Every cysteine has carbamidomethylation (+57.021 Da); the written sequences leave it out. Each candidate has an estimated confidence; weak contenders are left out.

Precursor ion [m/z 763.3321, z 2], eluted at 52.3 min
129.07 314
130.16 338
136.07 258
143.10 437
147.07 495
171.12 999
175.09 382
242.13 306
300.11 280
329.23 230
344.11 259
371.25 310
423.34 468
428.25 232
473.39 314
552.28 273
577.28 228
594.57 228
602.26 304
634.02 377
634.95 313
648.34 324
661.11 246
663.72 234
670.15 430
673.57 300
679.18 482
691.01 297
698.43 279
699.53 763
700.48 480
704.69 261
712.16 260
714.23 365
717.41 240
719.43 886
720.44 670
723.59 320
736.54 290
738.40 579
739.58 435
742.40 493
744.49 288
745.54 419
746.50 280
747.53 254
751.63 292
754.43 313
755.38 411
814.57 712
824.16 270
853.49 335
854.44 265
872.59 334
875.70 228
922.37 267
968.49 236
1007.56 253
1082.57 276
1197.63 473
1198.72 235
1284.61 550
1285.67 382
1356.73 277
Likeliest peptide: VAASDNDDWETFR, 99%
Modified residues: none
Formula: C65H92N18O25
Precursor mass error: +1.0 ppm
Bonds covered: 10 of 12
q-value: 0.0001
From protein: Uncharacterized protein (TGME49_316570, S8G224)
Protein's organism: Toxoplasma gondii
Observed mass: 1524.650 Da
Order not shown by the fragments: V1-A2, T11-F12
Peak identities: a2 143.10 | b2 171.12 | y1 175.09 | b3 242.13 | b4 329.23 | y3 423.34 | y4 552.28 | y5 738.40 | precursor-H2O++ 754.43 | y6 853.49 | y7 968.49 | y8 1082.57 | y9 1197.63 | y9 isotope 1198.72 | y10 1284.61 | y10 isotope 1285.67

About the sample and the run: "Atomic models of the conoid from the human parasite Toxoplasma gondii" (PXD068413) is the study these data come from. The sample analysed here came from Toxoplasma gondii. Digestion of the proteins employed trypsin. Recorded on Orbitrap Eclipse. Fragment m/z values are accurate only to about 0.5.